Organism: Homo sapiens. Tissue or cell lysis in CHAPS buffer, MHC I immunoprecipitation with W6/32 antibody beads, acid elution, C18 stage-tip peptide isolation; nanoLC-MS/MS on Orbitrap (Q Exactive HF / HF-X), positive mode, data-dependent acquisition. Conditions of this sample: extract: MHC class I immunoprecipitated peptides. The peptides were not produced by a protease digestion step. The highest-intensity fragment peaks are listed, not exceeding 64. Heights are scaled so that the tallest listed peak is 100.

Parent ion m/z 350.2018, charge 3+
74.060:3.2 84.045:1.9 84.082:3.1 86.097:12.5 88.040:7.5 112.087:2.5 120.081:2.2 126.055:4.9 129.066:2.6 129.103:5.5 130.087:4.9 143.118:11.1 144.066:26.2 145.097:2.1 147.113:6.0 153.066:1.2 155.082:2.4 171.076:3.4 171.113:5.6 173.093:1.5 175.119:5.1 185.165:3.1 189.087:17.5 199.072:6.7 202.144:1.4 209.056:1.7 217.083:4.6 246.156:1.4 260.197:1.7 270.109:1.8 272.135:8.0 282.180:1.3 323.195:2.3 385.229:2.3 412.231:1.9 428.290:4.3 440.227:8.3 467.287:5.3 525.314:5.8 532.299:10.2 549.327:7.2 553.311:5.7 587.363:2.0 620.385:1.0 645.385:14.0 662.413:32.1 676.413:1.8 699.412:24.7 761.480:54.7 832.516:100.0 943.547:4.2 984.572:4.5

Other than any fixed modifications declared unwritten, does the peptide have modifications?
No modifications to list.

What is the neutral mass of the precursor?
Neutral mass = 3 × (m/z − 1.00728) = 1047.584 Da.

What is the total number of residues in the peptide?
It has 9 residues.

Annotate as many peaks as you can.
175.12 is y1 +R | 246.16 is y2 +A | 549.33 is y4 +FR | 662.41 is y5 +L | 761.48 is y6 +V | 832.52 is y7 +A | 467.29 is y8^2 +T | 217.08 is b2 +DT | 385.23 is y3-NH3 | 532.30 is y4-NH3 | 645.39 is y5-NH3 | 323.20 is y5-NH3^2 | 199.07 is b2-H2O | 270.11 is b3-H2O | 88.04 is a1 | 189.09 is a2 | 143.12 is int. AV-CO | 145.10 is int. TA-CO | 155.08 is int. TA-H2O | 171.11 is int. AV | 173.09 is int. TA | 74.06 is imm. T | 86.10 is imm. L/I | 112.09 is imm. R-NH3 | 120.08 is imm. F

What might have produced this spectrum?
DTAVLFRAR
Confidence in the match: 99%
Runners-up: none

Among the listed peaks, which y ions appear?
y1, y2, y4, y5, y6, y7 and y8.

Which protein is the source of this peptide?
Integrin alpha-7 (ITGA7, Q13683), residues 508 to 516.

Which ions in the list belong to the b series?
b2.

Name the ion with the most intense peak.
The ion y7 gives the peak at m/z 832.516; it corresponds to the last 7 residues (AVLFRAR), charge 1+.